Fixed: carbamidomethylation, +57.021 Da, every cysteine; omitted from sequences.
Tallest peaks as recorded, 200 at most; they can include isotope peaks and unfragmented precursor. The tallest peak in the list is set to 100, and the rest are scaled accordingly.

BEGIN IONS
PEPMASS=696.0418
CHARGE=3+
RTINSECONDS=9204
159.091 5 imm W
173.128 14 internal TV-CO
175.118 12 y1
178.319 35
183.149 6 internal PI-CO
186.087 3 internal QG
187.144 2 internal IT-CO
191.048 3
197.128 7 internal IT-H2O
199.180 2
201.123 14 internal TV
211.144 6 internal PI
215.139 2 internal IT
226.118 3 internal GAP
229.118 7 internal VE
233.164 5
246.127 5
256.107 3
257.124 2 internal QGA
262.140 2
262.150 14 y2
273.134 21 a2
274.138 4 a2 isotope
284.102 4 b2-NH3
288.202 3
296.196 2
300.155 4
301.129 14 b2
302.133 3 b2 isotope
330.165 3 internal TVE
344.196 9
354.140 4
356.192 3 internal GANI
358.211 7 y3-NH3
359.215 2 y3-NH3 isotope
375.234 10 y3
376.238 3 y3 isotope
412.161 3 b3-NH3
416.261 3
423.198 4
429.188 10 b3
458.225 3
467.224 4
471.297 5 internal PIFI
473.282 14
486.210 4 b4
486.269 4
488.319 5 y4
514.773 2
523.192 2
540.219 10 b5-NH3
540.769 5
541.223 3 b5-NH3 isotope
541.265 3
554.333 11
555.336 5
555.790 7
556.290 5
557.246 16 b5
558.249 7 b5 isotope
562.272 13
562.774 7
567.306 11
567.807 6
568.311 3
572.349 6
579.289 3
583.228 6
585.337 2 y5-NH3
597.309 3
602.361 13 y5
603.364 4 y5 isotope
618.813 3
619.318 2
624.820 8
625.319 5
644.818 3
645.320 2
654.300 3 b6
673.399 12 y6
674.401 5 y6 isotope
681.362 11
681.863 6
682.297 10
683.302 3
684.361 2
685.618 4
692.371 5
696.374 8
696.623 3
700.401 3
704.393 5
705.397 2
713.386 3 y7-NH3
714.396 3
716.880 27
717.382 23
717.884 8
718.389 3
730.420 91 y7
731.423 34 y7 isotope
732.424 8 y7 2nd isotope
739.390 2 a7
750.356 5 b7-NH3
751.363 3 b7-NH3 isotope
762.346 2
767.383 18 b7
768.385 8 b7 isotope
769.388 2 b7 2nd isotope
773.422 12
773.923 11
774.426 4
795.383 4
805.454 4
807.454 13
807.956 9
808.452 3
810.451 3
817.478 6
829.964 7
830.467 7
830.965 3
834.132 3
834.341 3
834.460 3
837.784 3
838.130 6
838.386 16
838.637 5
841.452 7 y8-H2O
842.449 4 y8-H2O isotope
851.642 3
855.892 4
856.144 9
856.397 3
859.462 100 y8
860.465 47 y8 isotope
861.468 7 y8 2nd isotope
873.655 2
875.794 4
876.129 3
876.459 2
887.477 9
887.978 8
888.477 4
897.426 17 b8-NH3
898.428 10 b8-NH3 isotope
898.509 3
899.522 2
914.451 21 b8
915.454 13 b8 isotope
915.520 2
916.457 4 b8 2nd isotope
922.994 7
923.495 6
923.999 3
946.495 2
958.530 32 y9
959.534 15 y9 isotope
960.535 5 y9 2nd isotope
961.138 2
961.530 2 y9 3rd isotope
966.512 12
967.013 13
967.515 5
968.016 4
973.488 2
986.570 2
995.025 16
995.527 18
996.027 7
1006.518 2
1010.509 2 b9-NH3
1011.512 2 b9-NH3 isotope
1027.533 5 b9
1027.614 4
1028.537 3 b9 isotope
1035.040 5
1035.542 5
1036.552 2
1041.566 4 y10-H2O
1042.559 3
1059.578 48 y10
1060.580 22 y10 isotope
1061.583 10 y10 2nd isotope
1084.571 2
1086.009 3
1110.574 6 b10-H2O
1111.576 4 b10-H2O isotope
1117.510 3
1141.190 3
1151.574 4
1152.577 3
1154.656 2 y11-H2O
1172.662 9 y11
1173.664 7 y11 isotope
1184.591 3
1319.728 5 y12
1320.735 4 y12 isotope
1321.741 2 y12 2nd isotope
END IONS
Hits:
1. NWQGAPIFITVEGANILSR 99%
Modified residues: none; Monoisotopic mass: 2085.1007 Da; Cleavages seen: 17 of 18; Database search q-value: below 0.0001; Measured neutral mass: 2085.104 Da; Order taken from the database: N1-W2
Another precursor seems to contribute: HDAVCVLPYDPLRDEVVLIEQFR, 4+, precursor 696.61. Ions: 423.198 b4, 579.289 y4, 583.228 b5, 682.297 b6, 692.371 y5, 795.383 b7, 805.454 y6

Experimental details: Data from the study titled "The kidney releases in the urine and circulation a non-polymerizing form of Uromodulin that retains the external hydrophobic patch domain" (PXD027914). Sample details: organism: Homo sapiens; method: Orbitrap Fusion Lumos, trypsin digest, EThcD. Proteins were digested with trypsin. Fragmentation mode: HCD.